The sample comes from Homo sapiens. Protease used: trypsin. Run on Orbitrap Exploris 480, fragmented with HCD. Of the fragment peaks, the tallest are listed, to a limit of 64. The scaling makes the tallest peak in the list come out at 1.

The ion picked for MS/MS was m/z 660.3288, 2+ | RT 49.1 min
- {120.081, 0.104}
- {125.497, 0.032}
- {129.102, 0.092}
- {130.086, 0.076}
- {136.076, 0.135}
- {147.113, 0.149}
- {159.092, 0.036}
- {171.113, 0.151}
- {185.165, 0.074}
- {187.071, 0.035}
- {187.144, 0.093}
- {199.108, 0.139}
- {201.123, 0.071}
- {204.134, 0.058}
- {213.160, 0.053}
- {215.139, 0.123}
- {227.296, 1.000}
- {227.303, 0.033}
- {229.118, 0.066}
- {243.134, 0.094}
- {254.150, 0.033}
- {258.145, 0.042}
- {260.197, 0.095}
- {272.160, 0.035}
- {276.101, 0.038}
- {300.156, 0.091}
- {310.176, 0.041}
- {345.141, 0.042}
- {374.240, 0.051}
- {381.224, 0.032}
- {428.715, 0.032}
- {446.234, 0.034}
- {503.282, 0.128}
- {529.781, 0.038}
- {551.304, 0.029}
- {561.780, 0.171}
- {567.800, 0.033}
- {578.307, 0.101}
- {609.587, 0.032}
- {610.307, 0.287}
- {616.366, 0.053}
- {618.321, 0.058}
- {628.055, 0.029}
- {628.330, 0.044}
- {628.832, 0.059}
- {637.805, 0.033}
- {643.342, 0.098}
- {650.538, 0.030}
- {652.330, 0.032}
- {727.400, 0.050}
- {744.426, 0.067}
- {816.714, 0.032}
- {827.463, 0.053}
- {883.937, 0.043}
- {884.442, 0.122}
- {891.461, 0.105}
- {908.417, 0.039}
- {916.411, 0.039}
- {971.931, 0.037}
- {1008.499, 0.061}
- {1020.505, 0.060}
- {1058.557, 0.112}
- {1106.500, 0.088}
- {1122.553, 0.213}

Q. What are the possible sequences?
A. ADLEM[Oxidation]QIENLK
Reliability: 99%

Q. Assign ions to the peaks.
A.
129.102,y1-H2O
130.086,y1-NH3
147.113,y1
187.071,b2
260.197,y2
272.160,a3
300.156,b3
374.240,y3
446.234,y7++
503.282,y4
616.366,y5
628.330,precursor-CH4SO++
628.832,precursor-CH4SO++ isotope
727.400,y6-NH3
744.426,y6
827.463,y7-CH4SO
891.461,y7
1020.505,y8

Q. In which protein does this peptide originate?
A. Keratin, type I cytoskeletal 17 (KRT17, Q04695), residues 202 to 212.